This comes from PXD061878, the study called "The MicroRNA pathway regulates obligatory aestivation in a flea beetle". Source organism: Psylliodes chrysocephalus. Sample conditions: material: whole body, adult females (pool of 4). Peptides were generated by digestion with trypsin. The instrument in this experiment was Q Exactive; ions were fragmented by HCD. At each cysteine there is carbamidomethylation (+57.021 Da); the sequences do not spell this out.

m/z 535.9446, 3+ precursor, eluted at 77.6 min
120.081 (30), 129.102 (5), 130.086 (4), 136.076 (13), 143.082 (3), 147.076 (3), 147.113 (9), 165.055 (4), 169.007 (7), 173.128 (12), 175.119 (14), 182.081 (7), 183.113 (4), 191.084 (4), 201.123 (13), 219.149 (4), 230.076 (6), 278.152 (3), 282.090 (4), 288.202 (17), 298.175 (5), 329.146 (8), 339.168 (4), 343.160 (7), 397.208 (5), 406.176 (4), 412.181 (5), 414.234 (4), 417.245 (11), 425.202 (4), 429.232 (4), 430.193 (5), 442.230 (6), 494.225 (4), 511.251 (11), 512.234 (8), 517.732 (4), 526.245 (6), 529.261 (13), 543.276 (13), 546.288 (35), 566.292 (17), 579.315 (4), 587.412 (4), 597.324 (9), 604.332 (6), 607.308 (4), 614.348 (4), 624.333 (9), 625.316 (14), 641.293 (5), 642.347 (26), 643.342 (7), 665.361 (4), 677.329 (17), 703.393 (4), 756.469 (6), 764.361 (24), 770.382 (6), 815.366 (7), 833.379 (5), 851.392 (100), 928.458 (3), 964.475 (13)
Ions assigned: 175.119 -> y1; 288.202 -> y2; 417.245 -> y3; 546.288 -> y4; 677.329 -> y5; 339.168 -> y5^2; 764.361 -> y6; 851.392 -> y7; 964.475 -> y8; 201.123 -> b2; 429.232 -> b4; 543.276 -> b5; 642.347 -> b6; 529.261 -> y4-NH3; 833.379 -> y7-H2O; 183.113 -> b2-H2O; 526.245 -> b5-NH3; 624.333 -> b6-H2O; 625.316 -> b6-NH3; 173.128 -> a2; 614.348 -> a6; 230.076 -> int DN; 329.146 -> int DNV; 343.160 -> int LDN; 414.234 -> int NVIS; 430.193 -> int SLDN; 442.230 -> int LDNV
Call: LSLDNVISSMEELR
Chance of being right: 0.99
Theoretical neutral mass: 1604.8080 Da | Error: +2.5 ppm | Explained intensity: 62% | Bonds covered: 11 of 13 | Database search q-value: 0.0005 | Protein match: Uncharacterized protein (PSYICH_LOCUS12801, A0A9P0CYG8) | Residues: 89-102 | Neutral mass: 1604.812 Da | Residues the ladder does not order: L1-S2, L3-D4